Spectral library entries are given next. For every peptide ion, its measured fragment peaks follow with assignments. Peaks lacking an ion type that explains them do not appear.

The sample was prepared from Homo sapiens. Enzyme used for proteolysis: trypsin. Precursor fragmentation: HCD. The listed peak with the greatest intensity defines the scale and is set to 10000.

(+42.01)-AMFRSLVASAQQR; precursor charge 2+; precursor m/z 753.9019
m/z = 112.088 i = 805 assignment = immonium R-NH3
m/z = 120.082 i = 3738 assignment = immonium F
m/z = 158.093 i = 1426 assignment = y1-NH3
m/z = 159.078 i = 505 assignment = internal AS
m/z = 175.120 i = 9132 assignment = y1
m/z = 245.097 i = 4207 assignment = b2
m/z = 279.119 i = 651 assignment = internal MF
m/z = 286.153 i = 1166 assignment = y2-NH3
m/z = 303.180 i = 1047 assignment = y2
m/z = 392.166 i = 1351 assignment = b3
m/z = 502.276 i = 2316 assignment = y4
m/z = 548.268 i = 4422 assignment = b4
m/z = 589.308 i = 3935 assignment = y5
m/z = 618.274 i = 983 assignment = b5-NH3
m/z = 635.300 i = 996 assignment = b5
m/z = 643.326 i = 841 assignment = y6-NH3
m/z = 660.347 i = 6985 assignment = y6
m/z = 744.891 i = 3008 assignment = precursor-H2O++
m/z = 745.393 i = 5925 assignment = precursor-NH3++
m/z = 748.384 i = 1148 assignment = b6
m/z = 759.418 i = 6280 assignment = y7
m/z = 847.458 i = 4051 assignment = b7
m/z = 872.504 i = 3140 assignment = y8
m/z = 918.499 i = 3238 assignment = b8
m/z = 959.529 i = 10000 assignment = y9
m/z = 1005.524 i = 2728 assignment = b9
m/z = 1204.628 i = 2590 assignment = b11
m/z = 1332.675 i = 1503 assignment = b12
P(correct): 99%

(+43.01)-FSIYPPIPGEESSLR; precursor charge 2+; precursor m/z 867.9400
m/z = 120.081 i = 1929 assignment = immonium F
m/z = 136.075 i = 1411 assignment = immonium Y
m/z = 173.128 i = 760 assignment = internal SI-CO
m/z = 175.118 i = 2009 assignment = y1
m/z = 191.081 i = 793 assignment = b1
m/z = 195.113 i = 528 assignment = internal PP
m/z = 201.123 i = 924 assignment = internal SI
m/z = 260.102 i = 1451 assignment = b2-H2O
m/z = 278.113 i = 2245 assignment = b2
m/z = 288.201 i = 562 assignment = y2
m/z = 308.195 i = 1009 assignment = internal PPI
m/z = 363.202 i = 529 assignment = a3
m/z = 373.185 i = 3621 assignment = b3-H2O
m/z = 391.196 i = 1947 assignment = b3
m/z = 591.309 i = 6245 assignment = y5
m/z = 874.421 i = 3569 assignment = y8
m/z = 1084.560 i = 1875 assignment = y10
m/z = 1163.595 i = 608 assignment = y11-H2O
m/z = 1164.584 i = 660 assignment = y11-NH3
m/z = 1181.610 i = 10000 assignment = y11
m/z = 1344.669 i = 1365 assignment = y12
P(correct): 90%

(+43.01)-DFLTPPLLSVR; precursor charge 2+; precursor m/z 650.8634
m/z = 120.080 i = 4121 assignment = immonium F
m/z = 159.039 i = 153 assignment = b1
m/z = 175.118 i = 442 assignment = y1
m/z = 181.096 i = 126 assignment = internal TP-H2O
m/z = 183.149 i = 146 assignment = internal PL-CO
m/z = 199.106 i = 105 assignment = internal TP
m/z = 211.143 i = 163 assignment = internal PL
m/z = 215.138 i = 699 assignment = internal LT
m/z = 233.164 i = 232 assignment = internal FL-CO
m/z = 261.159 i = 233 assignment = internal FL
m/z = 278.112 i = 359 assignment = a2
m/z = 306.107 i = 4597 assignment = b2
m/z = 308.195 i = 143 assignment = internal PPL
m/z = 342.722 i = 421 assignment = y6++
m/z = 344.193 i = 124 assignment = y3-NH3
m/z = 361.218 i = 241 assignment = y3
m/z = 362.206 i = 555 assignment = internal FLT
m/z = 391.196 i = 385 assignment = a3
m/z = 391.247 i = 2046 assignment = y7++
m/z = 419.190 i = 1350 assignment = b3
m/z = 421.279 i = 187 assignment = internal PPLL
m/z = 432.765 i = 175 assignment = y8-H2O++
m/z = 474.302 i = 274 assignment = y4
m/z = 489.308 i = 244 assignment = y9-H2O++
m/z = 502.228 i = 120 assignment = b4-H2O
m/z = 508.308 i = 101 assignment = internal PPLLS
m/z = 520.237 i = 674 assignment = b4
m/z = 587.380 i = 248 assignment = y5
m/z = 684.436 i = 1597 assignment = y6
m/z = 763.479 i = 215 assignment = y7-H2O
m/z = 764.464 i = 658 assignment = y7-NH3
m/z = 781.489 i = 10000 assignment = y7
m/z = 865.513 i = 113 assignment = y8-NH3
m/z = 882.541 i = 3328 assignment = y8
m/z = 977.613 i = 181 assignment = y9-H2O
m/z = 995.626 i = 508 assignment = y9
P(correct): 99%

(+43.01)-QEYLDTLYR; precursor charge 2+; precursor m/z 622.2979
m/z = 136.075 i = 9272 assignment = immonium Y
m/z = 144.076 i = 2690 assignment = a1
m/z = 172.071 i = 6909 assignment = b1
m/z = 175.118 i = 3662 assignment = y1
m/z = 201.123 i = 1318 assignment = internal LD-CO
m/z = 215.138 i = 798 assignment = internal TL
m/z = 217.080 i = 645 assignment = internal DT
m/z = 229.117 i = 1123 assignment = internal LD
m/z = 284.087 i = 2983 assignment = b2-NH3
m/z = 301.113 i = 3782 assignment = b2
m/z = 312.152 i = 848 assignment = internal LDT-H2O
m/z = 321.154 i = 1131 assignment = y2-NH3
m/z = 330.166 i = 831 assignment = internal LDT
m/z = 338.179 i = 1732 assignment = y2
m/z = 447.149 i = 1528 assignment = b3-NH3
m/z = 451.265 i = 1165 assignment = y3
m/z = 464.177 i = 756 assignment = b3
m/z = 552.311 i = 7793 assignment = y4
m/z = 649.330 i = 987 assignment = y5-H2O
m/z = 667.338 i = 10000 assignment = y5
m/z = 780.421 i = 9385 assignment = y6
m/z = 943.484 i = 6426 assignment = y7
m/z = 1072.526 i = 7246 assignment = y8
P(correct): 99%

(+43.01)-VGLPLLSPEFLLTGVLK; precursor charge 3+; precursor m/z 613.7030
m/z = 120.081 i = 2810 assignment = immonium F
m/z = 129.102 i = 993 assignment = y1-H2O
m/z = 143.081 i = 3735 assignment = b1
m/z = 147.113 i = 1072 assignment = y1
m/z = 200.102 i = 10000 assignment = b2
m/z = 260.196 i = 2556 assignment = y2
m/z = 285.187 i = 4812 assignment = a3
m/z = 313.185 i = 1992 assignment = b3
m/z = 324.226 i = 2571 assignment = internal LPL
m/z = 374.169 i = 1936 assignment = internal PEF
m/z = 411.259 i = 2656 assignment = internal PLLS
m/z = 416.284 i = 1968 assignment = y4
m/z = 517.331 i = 5249 assignment = y5
m/z = 558.834 i = 813 assignment = y10++
m/z = 630.421 i = 5239 assignment = y6
m/z = 1116.663 i = 6724 assignment = y10
m/z = 1203.693 i = 4089 assignment = y11
m/z = 1316.774 i = 3020 assignment = y12
P(correct): 99%